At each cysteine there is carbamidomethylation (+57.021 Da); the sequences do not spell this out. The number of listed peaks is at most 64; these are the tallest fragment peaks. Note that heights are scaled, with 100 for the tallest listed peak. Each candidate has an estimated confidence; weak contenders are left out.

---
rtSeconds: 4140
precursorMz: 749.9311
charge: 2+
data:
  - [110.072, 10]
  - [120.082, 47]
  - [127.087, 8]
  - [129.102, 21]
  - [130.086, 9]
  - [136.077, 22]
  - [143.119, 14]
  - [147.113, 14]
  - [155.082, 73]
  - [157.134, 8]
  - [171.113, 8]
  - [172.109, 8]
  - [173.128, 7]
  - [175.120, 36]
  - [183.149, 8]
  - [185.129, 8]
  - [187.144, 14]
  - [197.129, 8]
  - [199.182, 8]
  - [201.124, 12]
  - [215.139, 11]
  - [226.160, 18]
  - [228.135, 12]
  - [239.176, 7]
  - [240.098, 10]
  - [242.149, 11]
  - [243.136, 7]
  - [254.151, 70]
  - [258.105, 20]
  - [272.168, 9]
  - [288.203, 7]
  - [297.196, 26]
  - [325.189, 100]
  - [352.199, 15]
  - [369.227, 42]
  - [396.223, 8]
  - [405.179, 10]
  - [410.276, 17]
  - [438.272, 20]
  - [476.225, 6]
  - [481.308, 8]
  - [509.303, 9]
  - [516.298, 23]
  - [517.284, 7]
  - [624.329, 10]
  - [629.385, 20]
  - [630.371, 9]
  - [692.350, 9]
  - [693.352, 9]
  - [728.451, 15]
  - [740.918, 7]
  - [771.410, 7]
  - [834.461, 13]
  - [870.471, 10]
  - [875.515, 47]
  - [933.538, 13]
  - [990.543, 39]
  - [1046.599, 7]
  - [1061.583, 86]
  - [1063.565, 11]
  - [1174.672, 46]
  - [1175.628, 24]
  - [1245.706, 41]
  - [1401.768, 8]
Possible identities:
1. PGVAIADFVIFPPR | 99%
Chemical formula: C73H111N17O17 | Calculated mass: 1497.8344 Da | Precursor mass error: +8.8 ppm | Bond coverage: 13 of 13 | Source protein: Homogentisate 1,2-dioxygenase (HGD, Q93099) | Protein positions: 308-321 | Taxon: Homo sapiens | Measured neutral mass: 1497.848 Da | Order not shown by the fragments: none
Explained peaks: 325.19: b4, 1061.58: y9, 155.08: b2, 254.15: b3, 875.52: y7, 120.08: F immonium, 1174.67: y10, 369.23: y3, 1245.71: y11, 990.54: y8, 175.12: y1, 297.20: a4, 516.30: y4, 629.39: y5, 438.27: b5, 410.28: a5, 728.45: y6, 352.20: y3-NH3, 143.12: int. VA-CO, 228.14: int. GVA, 870.47: b9, 624.33: b7, 272.17: y2, 509.30: b6, 1401.77: y13, 127.09: a2, 157.13: int. AI-CO, 171.11: int. VA, 185.13: int. AI, 740.92: precursor-H2O^2, 771.41: b8

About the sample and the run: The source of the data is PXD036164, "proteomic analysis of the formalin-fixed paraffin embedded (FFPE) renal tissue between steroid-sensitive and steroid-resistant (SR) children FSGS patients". Species sampled: Homo sapiens. Experimental condition: material: kidney biopsy, formalin-fixed paraffin-embedded; clinical group: focal segmental glomerulosclerosis (children). The protease used was trypsin. How were the spectra acquired? On Q Exactive HF, using HCD.